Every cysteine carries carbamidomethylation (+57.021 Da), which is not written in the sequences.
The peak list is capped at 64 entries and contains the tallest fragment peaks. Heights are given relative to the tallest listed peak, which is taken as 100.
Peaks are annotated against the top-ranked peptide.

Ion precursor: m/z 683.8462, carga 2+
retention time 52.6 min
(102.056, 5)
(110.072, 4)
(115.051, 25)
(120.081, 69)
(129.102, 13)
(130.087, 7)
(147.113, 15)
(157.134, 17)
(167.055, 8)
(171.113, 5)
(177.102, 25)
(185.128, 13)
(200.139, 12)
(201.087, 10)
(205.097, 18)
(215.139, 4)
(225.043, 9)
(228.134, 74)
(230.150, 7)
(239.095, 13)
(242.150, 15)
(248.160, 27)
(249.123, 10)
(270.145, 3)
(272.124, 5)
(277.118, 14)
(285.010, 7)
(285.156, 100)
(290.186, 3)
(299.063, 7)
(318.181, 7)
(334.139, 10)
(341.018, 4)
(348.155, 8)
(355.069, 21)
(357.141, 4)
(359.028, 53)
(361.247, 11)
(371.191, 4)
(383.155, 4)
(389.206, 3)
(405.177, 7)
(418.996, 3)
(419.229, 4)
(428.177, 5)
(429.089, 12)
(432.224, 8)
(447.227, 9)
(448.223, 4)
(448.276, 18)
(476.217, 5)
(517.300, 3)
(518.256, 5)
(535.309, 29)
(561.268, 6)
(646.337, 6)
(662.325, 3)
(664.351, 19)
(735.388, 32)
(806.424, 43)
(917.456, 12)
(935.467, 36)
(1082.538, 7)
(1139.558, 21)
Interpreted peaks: 102.06 imm. E, 115.05 b1, 120.08 imm. F, 129.10 y1-H2O, 130.09 y1-NH3, 147.11 y1, 171.11 int(LG), 177.10 int(GF-CO), 200.14 a2, 201.09 int(EA), 205.10 int(GF), 215.14 int(LT), 228.13 b2, 230.15 y2-H2O, 248.16 y2, 249.12 int(FE-CO), 272.12 int(EAA), 277.12 int(FE), 285.16 b3, 318.18 int(LGF), 334.14 int(GFE), 348.16 int(FEA), 361.25 y3, 389.21 int(SSLT), 405.18 int(GFEA), 432.22 b4, 447.23 int(LGFE), 448.28 y4, 517.30 y5-H2O, 535.31 y5, 561.27 b5, 646.34 y6-H2O, 664.35 y6, 735.39 y7, 806.42 y8, 917.46 y9-H2O, 935.47 y9, 1082.54 y10, 1139.56 y11
Candidate sequences:
1. [Carbamyl]-ALGFEAAESSLTK: almost certain, 99%
Calculated monoisotopic mass: 1365.6776 Da
Backbone bonds with an ion: 12 of 12
Organism: Homo sapiens
Neutral mass: 1365.678 Da
Order not fixed by the main ion series: none

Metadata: In terms of species, the sample is from Homo sapiens. Recorded for this sample: material: lung tissue; clinical group: adjacent non-tumor lung; method: label-free LC-MS/MS, Q Exactive, basic reversed-phase fractionation; fraction: bRPLC fraction 12. The digestion used trypsin. Fragmentation | HCD.